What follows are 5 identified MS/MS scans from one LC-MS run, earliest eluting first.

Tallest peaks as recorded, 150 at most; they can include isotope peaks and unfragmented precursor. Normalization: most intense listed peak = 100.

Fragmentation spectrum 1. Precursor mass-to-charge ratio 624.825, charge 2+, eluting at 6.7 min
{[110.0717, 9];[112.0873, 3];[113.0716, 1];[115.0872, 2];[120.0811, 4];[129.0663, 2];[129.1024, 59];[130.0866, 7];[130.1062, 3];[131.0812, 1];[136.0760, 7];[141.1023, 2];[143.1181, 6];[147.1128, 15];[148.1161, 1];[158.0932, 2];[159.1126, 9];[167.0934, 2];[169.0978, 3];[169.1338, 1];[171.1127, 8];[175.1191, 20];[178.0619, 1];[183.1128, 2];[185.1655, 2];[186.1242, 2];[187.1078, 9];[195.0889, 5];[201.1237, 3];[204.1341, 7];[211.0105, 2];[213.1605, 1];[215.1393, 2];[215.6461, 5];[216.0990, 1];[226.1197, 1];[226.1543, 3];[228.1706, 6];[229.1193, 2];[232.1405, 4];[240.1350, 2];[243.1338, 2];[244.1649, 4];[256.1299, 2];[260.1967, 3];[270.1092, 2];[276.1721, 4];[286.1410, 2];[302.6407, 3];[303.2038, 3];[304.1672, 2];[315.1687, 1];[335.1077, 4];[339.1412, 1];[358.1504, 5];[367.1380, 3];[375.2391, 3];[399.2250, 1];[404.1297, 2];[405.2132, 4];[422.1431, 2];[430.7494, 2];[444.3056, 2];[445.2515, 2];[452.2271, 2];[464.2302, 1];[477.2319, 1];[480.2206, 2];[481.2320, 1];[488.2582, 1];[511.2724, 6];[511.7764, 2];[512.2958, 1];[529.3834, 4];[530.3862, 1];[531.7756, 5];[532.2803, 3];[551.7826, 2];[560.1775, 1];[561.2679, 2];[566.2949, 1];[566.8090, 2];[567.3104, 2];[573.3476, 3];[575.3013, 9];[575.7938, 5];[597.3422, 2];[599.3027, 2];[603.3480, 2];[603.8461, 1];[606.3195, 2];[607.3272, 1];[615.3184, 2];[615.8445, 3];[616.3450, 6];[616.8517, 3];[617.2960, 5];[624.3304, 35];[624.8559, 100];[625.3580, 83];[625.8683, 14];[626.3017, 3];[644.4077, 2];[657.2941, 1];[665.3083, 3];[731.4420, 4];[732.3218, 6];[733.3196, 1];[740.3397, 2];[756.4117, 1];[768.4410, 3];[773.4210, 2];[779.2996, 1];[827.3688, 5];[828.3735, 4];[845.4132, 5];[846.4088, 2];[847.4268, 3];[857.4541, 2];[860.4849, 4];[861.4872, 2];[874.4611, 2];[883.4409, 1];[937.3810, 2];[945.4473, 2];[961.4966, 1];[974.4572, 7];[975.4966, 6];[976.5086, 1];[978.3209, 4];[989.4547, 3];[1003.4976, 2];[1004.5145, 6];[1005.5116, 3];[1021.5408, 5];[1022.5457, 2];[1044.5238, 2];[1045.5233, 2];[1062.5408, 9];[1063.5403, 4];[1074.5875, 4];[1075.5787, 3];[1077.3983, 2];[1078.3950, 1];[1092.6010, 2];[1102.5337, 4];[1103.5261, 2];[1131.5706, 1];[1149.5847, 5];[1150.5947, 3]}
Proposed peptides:
1) VSSDESDRLLK 99%
Peak annotations: 129.1024 y1-18; 147.1128 y1; 1062.5408 y9; 159.1126 a2; 187.1078 b2; 130.0866 y1-17; 975.4966 y8; 1149.5847 y10; 531.7756 y9^2; 1063.5403 y9 13C; 731.4420 y6; 1102.5337 b10; 529.3834 y4; 860.4849 y7; 130.1062 y1-18 13C; 169.0978 b2-18; 112.0873 Imm-R-17; 989.4547 b9; 260.1967 y2; 1150.5947 y10 13C; 532.2803 y9^2 13C; 1044.5238 y9-18; 256.1299 b3-18; 644.4077 y5; 430.7494 y7^2; 861.4872 y7 13C; 1045.5233 y9-18 13C; 976.5086 y8 13C; 488.2582 y8^2; 566.2949 y10-18^2; 530.3862 y4 13C; 148.1161 y1 13C; 1131.5706 y10-18

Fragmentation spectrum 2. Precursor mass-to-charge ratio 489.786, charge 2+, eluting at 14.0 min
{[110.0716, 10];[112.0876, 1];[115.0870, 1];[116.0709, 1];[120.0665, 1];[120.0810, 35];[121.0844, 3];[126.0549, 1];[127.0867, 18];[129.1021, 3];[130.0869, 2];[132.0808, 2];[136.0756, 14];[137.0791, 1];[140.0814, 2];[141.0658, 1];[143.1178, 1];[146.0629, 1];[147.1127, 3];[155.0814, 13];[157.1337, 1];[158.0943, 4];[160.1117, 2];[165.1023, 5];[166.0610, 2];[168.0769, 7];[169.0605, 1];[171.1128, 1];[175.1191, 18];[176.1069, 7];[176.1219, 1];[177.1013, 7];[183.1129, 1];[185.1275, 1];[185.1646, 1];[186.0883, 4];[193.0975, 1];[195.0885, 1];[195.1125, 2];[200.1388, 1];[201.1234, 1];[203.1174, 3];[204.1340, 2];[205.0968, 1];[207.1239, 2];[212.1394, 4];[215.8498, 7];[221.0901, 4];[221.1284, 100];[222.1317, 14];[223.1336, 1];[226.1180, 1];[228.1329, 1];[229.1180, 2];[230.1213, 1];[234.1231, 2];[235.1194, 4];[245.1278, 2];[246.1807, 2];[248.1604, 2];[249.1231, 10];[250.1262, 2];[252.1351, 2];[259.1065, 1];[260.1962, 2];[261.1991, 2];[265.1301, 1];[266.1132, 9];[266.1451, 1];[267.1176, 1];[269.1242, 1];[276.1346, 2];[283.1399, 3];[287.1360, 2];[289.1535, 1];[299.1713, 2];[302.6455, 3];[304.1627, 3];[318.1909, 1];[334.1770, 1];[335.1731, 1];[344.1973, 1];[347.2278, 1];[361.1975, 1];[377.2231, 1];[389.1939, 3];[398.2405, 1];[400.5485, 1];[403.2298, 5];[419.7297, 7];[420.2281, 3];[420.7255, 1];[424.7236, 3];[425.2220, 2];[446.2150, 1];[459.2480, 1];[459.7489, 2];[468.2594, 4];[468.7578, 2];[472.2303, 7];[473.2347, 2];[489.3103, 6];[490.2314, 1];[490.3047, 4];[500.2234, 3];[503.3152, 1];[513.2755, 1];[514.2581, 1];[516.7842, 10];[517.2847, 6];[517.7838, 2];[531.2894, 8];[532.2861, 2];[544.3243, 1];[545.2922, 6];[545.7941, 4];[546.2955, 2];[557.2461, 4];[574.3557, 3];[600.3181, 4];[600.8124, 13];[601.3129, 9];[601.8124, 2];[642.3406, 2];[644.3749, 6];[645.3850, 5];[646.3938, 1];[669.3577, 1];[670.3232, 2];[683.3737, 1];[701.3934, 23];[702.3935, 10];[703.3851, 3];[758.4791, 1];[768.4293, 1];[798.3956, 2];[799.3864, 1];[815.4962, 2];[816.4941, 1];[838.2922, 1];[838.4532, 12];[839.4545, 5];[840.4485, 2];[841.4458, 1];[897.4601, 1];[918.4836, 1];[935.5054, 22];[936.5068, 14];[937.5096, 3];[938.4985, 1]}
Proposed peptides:
1) YGLAAGVVTK 90%
Peak annotations: 136.0756 Imm-Y; 221.0901 b2; 129.1021 y1-18; 574.3557 y6; 147.1127 y1; 815.4962 y9; 248.1604 y2; 130.0869 y1-17; 347.2278 y3; 193.0975 a2; 137.0791 Imm-Y 13C; 503.3152 y5; 334.1770 b3; 758.4791 y8; 816.4941 y9 13C
Likely co-fragmented peptide: TFQGPPHGIQVER [z=3] - 175.1191 y1; 249.1231 b2; 304.1627 y2; 403.2298 y3; 531.2894 y4; 644.3749 y5; 701.3934 y6; 838.4532 y7; 935.5054 y8

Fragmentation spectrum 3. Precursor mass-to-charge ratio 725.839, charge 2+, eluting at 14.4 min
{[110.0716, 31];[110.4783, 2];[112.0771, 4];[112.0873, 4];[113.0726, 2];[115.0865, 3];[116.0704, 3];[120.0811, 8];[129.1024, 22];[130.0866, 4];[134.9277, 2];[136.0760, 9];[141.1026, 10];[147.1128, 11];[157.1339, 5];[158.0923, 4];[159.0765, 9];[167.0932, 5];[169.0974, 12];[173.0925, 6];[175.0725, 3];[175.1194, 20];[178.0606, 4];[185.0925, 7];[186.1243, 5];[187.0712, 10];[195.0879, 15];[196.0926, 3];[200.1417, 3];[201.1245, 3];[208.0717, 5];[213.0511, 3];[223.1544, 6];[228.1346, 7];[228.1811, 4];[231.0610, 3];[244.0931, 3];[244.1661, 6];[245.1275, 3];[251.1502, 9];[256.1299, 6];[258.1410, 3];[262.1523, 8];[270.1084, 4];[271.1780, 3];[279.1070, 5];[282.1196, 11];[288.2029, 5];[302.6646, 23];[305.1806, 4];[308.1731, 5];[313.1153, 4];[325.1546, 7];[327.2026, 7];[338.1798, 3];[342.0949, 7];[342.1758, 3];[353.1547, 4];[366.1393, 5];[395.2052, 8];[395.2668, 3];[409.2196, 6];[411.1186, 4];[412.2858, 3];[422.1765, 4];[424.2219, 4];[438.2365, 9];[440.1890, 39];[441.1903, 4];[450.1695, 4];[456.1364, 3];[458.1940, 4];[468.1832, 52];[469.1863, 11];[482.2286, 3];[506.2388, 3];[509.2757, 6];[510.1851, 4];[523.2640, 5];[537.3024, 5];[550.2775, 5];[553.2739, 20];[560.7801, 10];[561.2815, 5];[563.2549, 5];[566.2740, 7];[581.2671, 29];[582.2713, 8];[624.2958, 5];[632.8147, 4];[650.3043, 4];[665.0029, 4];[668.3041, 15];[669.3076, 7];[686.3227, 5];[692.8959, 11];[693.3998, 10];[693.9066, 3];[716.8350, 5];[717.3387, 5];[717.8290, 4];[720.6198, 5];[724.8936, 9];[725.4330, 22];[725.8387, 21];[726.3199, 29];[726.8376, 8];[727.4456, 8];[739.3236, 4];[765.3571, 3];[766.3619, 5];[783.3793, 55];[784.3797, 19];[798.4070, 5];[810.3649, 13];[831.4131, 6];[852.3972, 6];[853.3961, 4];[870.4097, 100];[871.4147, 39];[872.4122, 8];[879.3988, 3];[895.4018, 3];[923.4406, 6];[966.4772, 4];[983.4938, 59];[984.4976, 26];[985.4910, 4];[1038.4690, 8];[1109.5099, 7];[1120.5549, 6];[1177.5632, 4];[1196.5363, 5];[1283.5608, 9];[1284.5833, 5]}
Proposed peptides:
1) DASGHLSPYNFSR 99%
Peak annotations: 870.4097 y7; 983.4938 y8; 783.3793 y6; 468.1832 b5; 440.1890 a5; 871.4147 y7 13C; 110.0716 Imm-H; 581.2671 b6; 984.4976 y8 13C; 725.8387 p^2; 553.2739 a6; 175.1194 y1; 784.3797 y6 13C; 668.3041 b7; 195.0879 int GH; 469.1863 b5 13C; 282.1196 int SGH; 187.0712 b2; 560.7801 y9^2; 136.0760 Imm-Y; 159.0765 a2; 251.1502 int HL; 395.2052 int SGHL; 872.4122 y7 13C2; 120.0811 Imm-F; 262.1523 y2; 582.2713 b6 13C; 185.0925 int SP; 669.3076 b7 13C; 852.3972 y7-18; 1120.5549 y9; 223.1544 int HL-28; 409.2196 y3; 624.2958 y11-17^2; 167.0932 int GH-28; 716.8350 p-18^2; 308.1731 int GHL; 766.3619 y6-17; 717.3387 p-18^2 13C; 523.2640 y4; 563.2549 b6-18; 561.2815 y9^2 13C; 686.3227 y5; 632.8147 y11^2; 853.3961 y7-18 13C; 353.1547 int ASGH; 441.1903 a5 13C; 313.1153 b4-18; 112.0873 Imm-R-17; 966.4772 y8-17; 1177.5632 y10; 450.1695 b5-18; 158.0923 y1-17; 765.3571 b8; 506.2388 y4-17; 245.1275 y2-17; 201.1245 int LS; 338.1798 int HLS; 196.0926 int GH 13C

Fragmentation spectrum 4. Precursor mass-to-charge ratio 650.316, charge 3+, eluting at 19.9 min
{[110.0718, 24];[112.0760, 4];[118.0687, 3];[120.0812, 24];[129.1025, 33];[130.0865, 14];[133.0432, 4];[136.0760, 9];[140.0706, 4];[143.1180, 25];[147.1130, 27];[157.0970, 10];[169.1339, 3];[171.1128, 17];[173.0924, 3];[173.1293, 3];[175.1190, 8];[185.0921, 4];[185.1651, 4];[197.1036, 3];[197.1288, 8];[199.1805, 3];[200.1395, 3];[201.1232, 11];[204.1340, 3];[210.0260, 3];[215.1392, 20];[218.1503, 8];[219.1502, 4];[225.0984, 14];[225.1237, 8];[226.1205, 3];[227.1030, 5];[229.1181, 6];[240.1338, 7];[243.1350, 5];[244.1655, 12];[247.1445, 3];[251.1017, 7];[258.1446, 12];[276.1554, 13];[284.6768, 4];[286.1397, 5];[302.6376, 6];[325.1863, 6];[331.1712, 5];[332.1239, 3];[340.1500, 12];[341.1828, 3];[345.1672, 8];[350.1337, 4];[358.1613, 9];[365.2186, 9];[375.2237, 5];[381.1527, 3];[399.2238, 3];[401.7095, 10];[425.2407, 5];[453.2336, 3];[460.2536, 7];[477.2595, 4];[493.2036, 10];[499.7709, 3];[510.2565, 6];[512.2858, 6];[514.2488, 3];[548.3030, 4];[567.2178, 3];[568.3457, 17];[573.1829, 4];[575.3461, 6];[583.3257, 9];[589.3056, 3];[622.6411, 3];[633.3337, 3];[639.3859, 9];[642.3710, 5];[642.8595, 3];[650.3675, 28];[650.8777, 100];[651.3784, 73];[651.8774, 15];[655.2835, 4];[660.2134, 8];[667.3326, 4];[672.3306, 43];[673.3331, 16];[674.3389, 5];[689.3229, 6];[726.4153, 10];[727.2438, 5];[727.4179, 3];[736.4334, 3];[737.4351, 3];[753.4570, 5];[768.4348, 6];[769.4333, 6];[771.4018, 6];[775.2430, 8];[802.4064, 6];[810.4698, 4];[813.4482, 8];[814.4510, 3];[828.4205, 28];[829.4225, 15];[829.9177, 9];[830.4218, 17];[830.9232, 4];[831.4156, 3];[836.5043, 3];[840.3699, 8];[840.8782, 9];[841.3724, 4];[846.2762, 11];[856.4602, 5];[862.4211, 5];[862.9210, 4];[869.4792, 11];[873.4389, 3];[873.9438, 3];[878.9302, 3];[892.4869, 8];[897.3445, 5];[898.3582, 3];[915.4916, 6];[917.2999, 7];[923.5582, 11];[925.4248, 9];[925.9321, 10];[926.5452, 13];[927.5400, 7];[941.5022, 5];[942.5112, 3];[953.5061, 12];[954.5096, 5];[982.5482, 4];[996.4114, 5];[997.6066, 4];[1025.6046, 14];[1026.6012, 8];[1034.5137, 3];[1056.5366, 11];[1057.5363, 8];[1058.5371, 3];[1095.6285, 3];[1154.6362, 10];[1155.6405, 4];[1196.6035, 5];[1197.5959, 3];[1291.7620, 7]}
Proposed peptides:
1) VGIC(cam)GEHGGEPSSVAFFAK 99%
Peak annotations: 129.1025 a2; 147.1130 y1; 110.0718 Imm-H; 120.0812 Imm-F; 130.0865 y1-17; 953.5061 y9; 258.1446 int SVA; 201.1232 y2-17; 925.9321 y18^2 13C; 157.0970 b2; 583.3257 y5; 840.8782 y16^2 13C; 925.4248 y18^2; 365.2186 y3; 840.3699 y16^2; 218.1503 y2; 240.1338 int SVA-18; 512.2858 y4; 769.4333 y7; 954.5096 y9 13C; 996.4114 b10; 856.4602 y8; 1196.6035 y12; 841.3724 y16^2 13C2; 477.2595 y9^2; 133.0432 Imm-C(cam); 667.3326 y13^2; 381.1527 int GEHG; 200.1395 y2-18

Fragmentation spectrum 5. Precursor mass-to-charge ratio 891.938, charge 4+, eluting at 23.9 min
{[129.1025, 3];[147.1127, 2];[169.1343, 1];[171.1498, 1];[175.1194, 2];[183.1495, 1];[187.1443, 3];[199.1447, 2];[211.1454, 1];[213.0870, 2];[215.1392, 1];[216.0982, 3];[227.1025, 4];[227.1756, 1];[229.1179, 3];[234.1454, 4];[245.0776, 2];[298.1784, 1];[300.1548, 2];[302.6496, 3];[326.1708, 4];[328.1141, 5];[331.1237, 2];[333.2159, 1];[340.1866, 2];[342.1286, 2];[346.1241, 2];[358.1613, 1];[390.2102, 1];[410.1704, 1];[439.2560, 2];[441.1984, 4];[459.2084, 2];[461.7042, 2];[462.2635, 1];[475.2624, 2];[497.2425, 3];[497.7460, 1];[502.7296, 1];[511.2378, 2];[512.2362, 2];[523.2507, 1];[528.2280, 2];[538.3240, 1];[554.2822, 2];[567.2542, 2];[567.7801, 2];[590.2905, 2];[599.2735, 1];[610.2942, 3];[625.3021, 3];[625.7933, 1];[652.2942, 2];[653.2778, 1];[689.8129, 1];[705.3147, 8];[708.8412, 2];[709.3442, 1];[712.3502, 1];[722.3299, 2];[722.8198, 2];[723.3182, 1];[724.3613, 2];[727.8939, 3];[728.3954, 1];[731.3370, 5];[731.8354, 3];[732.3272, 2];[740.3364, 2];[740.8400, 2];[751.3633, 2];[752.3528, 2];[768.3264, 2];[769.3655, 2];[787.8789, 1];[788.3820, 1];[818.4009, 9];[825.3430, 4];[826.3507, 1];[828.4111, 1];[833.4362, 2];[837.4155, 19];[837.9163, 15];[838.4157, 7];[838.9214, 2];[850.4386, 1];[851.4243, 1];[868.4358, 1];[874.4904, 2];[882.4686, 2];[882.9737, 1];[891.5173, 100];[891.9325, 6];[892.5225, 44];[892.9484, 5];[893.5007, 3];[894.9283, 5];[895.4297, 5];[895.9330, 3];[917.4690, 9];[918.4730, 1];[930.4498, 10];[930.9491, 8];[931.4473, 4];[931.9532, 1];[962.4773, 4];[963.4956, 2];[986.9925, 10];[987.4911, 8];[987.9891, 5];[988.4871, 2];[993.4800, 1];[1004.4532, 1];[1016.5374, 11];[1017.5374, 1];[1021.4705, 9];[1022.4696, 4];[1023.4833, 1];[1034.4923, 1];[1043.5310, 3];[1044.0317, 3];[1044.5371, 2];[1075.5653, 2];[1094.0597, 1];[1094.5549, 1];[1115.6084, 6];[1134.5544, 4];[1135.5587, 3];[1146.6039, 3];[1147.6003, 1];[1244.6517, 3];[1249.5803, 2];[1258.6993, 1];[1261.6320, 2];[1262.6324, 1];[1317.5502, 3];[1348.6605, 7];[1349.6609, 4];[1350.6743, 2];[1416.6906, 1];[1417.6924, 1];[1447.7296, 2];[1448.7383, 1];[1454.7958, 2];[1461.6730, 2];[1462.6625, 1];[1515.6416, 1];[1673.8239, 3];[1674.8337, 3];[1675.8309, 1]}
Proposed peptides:
1) SQDVHSNGPVLDETILADPEVSDAIENEKEVSK 99%
Peak annotations: 837.4155 y15^2; 837.9163 y15^2 13C; 930.4498 y17^2; 986.9925 y18^2; 1021.4705 b10; 930.9491 y17^2 13C; 987.4911 y18^2 13C; 1348.6605 y12; 838.4157 y15^2 13C2; 891.9325 p^4; 987.9891 y18^2 13C2; 895.4297 y16^2 13C; 328.1141 int DET-18; 894.9283 y16^2; 731.3370 b14-18^2; 1022.4696 b10 13C; 441.1984 int DPEV; 1134.5544 b11; 931.4473 y17^2 13C2; 227.1025 int PE; 234.1454 y2; 1349.6609 y12 13C; 825.3430 b8; 326.1708 int PEV; 962.4773 y8; 731.8354 b14-18^2 13C; 1673.8239 y15; 625.3021 b12^2; 1135.5587 b11 13C; 129.1025 y1-18; 216.0982 b2; 1146.6039 y10; 1044.0317 y19^2 13C; 895.9330 y16^2 13C2; 1043.5310 y19^2; 1674.8337 y15 13C; 229.1179 int LD; 187.1443 int TI-28; 346.1241 int DET; 833.4362 y7; 342.1286 int DPE; 245.0776 int DE; 1075.5653 y9; 511.2378 b10^2; 331.1237 b3; 740.3364 b14^2; 724.3613 y13^2; 1350.6743 y12 13C2; 459.2084 int LDET; 1261.6320 y11; 1461.6730 b14-18; 1447.7296 y13; 213.0870 int DP; 300.1548 int LAD; 838.9214 y15^2 13C3; 988.4871 y18^2 13C3; 147.1127 y1; 1044.5371 y19^2 13C2; 528.2280 int PEVSD; 554.2822 int PVLDE; 768.3264 b7; 740.8400 b14^2 13C; 1249.5803 b12; 461.7042 b9^2; 567.2542 b5; 567.7801 b11^2; 215.1392 int TI; 333.2159 y3; 1262.6324 y11 13C; 1094.5549 y20^2 13C; 689.8129 b13^2; 787.8789 b15-18^2; 1147.6003 y10 13C; 828.4111 y15-18^2; 358.1613 int LDE; 1448.7383 y13 13C; 826.3507 b8 13C; 1004.4532 b10-17; 227.1756 int IL; 993.4800 a10; 1094.0597 y20^2; 931.9532 y17^2 13C3; 1675.8309 y15 13C2; 502.7296 b10-17^2; 788.3820 b15-18^2 13C

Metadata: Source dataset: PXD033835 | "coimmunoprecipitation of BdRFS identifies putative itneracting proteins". Origin (species): Brachypodium distachyon. The study looks for proteins that interact with the Brachypodium distachyon Regulator of Stress and Flowering protein (BdRFS) in healthy leaf tissue. An N-terminally His-SUMO-tagged BdRFS, truncated by its first 45 residues to make it soluble, was used as bait for co-immunoprecipitation, and the eluted proteins were identified by LC-MS/MS. Recorded for this sample: material: leaf; health: healthy; extract: co-immunoprecipitation eluate, in-gel trypsin digest. Enzymatic digestion was performed using trypsin. Run on Q Exactive HF, fragmented with HCD.